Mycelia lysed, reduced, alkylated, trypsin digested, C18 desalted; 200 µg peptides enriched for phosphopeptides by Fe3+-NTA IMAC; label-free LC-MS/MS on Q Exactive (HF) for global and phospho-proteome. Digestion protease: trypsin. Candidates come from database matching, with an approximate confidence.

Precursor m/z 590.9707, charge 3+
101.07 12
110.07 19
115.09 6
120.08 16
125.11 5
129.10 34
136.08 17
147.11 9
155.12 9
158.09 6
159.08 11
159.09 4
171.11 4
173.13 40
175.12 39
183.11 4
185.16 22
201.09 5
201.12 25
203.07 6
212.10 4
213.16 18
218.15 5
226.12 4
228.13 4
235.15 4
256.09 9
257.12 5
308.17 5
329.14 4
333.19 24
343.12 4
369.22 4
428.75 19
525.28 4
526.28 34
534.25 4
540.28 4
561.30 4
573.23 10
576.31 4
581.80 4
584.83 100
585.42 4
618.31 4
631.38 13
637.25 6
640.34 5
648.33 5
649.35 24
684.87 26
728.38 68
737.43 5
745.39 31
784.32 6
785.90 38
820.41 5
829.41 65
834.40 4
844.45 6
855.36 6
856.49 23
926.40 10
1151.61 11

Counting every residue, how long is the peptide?
17 residues in total.

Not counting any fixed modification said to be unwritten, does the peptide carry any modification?
None.

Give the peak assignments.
{"y1-NH3": 158.09, "internal SA": 159.08, "a2": 173.13, "y1": 175.12, "b2-H2O": 183.11, "internal AE": 201.09, "b2": 201.12, "internal SD": 203.07, "y3": 333.19, "y5": 561.30, "y11-NH3²⁺": 576.31, "y11²⁺": 584.83, "y12-H2O²⁺": 640.34, "y6": 648.33, "y12²⁺": 649.35, "y13²⁺": 684.87, "y14²⁺": 728.38, "y7": 745.39, "y15²⁺": 785.90, "y16-H2O²⁺": 820.41, "y16²⁺": 829.41, "y8": 844.45, "y11-NH3": 1151.61}

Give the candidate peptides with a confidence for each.
LSDSAEPARVPSVESAR (0.99)

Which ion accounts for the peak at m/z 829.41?
Identity of m/z 829.41: y16²⁺ - the last 16 residues (SDSAEPARVPSVESAR), charge 2+.

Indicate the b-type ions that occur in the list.
b2.